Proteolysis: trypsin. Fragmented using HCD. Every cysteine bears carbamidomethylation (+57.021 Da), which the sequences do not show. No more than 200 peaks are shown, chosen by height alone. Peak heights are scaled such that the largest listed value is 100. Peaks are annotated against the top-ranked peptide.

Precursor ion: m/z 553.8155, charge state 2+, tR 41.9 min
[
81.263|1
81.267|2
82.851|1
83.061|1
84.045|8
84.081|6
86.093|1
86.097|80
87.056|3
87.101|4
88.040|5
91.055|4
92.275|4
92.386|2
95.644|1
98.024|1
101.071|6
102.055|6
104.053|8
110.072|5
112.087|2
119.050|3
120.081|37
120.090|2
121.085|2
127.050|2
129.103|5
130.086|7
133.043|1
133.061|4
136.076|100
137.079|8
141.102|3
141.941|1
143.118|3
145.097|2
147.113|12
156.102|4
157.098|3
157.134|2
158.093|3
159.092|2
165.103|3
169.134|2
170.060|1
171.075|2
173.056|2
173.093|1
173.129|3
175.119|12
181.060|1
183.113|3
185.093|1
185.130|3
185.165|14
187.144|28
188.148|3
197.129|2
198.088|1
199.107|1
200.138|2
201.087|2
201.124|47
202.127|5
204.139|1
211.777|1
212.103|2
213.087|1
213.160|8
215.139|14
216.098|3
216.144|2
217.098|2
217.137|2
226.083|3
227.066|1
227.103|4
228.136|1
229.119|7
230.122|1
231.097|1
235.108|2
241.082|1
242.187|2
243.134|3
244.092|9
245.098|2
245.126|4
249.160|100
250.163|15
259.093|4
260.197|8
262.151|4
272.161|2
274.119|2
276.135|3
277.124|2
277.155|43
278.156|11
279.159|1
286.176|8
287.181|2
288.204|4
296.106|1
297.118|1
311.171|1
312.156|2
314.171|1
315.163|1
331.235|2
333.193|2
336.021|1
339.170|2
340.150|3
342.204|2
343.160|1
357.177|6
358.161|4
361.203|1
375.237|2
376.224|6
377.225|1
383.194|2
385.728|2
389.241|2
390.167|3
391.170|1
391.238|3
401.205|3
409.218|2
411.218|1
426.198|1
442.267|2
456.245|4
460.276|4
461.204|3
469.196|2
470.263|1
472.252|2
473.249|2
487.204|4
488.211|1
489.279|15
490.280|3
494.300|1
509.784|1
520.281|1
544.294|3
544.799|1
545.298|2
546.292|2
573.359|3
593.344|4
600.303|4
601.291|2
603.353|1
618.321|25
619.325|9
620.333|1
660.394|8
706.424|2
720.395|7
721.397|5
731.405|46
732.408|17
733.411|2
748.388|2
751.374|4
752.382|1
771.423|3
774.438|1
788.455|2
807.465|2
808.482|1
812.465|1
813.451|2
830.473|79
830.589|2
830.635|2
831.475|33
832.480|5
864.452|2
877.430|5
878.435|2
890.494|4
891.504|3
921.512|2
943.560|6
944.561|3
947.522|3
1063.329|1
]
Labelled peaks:
84.045  imm E-18
86.097  imm L/I
87.056  imm N
87.101  imm L/I 13C
102.055  imm E
112.087  imm R-17
136.076  imm Y
137.079  imm Y 13C
158.093  y1-17
173.129  int(IS-28)
175.119  y1
183.113  int(IS-18)
185.165  int(IV-28)
200.138  int(NI-28)
201.124  int(IS)
202.127  int(IS) 13C
213.160  int(IV)
215.139  int(LE-28)
216.098  int(EN-28)
216.144  int(LE-28) 13C
226.083  int(EN-18)
228.136  int(NI)
243.134  int(LE)
244.092  int(EN)
245.098  int(EN) 13C
245.126  y2-17
249.160  a2
250.163  a2 13C
262.151  y2
277.155  b2
278.156  b2 13C
279.159  b2 13C2
339.170  int(LEN-18)
342.204  int(VLE)
357.177  int(LEN)
375.237  y3
376.224  b3
377.225  b3 13C
456.245  int(VLEN)
470.263  int(LENI)
472.252  y4-17
489.279  y4
490.280  y4 13C
601.291  y5-17
618.321  y5
619.325  y5 13C
620.333  y5 13C2
731.405  y6
732.408  y6 13C
733.411  y6 13C2
812.465  y7-18
813.451  y7-17
830.473  y7
831.475  y7 13C
832.480  y7 13C2
943.560  y8
944.561  y8 13C
Proposed peptides:
1. YIVLENISR | 0.99
Modified residues: none | Elemental formula: C50H83N13O15 | Explained intensity: 66% | Cleavages seen: 8 of 8 | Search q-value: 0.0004 | Order not fixed by the main ion series: none